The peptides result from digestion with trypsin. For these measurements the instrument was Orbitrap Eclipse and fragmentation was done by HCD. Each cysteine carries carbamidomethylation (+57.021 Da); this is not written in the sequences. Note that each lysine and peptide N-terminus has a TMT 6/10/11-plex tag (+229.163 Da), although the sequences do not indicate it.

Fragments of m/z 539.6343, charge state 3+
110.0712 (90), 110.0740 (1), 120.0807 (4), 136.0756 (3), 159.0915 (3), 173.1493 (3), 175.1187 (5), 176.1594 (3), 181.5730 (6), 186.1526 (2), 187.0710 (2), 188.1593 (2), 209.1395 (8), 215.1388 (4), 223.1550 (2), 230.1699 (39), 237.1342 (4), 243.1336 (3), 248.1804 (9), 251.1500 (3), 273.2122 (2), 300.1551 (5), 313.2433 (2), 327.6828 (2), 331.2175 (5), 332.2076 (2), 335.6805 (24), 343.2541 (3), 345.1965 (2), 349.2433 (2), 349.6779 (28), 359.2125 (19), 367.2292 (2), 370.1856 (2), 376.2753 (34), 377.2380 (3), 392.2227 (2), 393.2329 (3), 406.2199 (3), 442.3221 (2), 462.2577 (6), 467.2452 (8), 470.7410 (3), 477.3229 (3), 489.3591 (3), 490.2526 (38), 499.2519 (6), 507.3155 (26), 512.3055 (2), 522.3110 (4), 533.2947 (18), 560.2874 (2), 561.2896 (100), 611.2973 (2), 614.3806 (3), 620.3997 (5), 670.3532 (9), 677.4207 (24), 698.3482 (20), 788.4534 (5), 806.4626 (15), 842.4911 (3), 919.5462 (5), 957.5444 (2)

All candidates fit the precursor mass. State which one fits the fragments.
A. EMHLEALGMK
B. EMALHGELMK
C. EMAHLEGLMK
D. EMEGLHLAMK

Result: C, EMAHLEGLMK.

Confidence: 99%
Peaks accounted for:
110.0712,immonium H
187.0710,EG internal
215.1388,LE-CO internal
223.1550,HL-CO internal
230.1699,tag ion
243.1336,LE internal
251.1500,HL internal
300.1551,LEG internal
331.2175,a1
349.6779,b4++
359.2125,b1
376.2753,y1
406.2199,b5++
462.2577,a2
470.7410,b6++
490.2526,b2
499.2519,b7++
507.3155,y2
533.2947,a3
561.2896,b3
620.3997,y3
670.3532,a4
677.4207,y4
698.3482,b4
788.4534,y5-H2O
806.4626,y5
919.5462,y6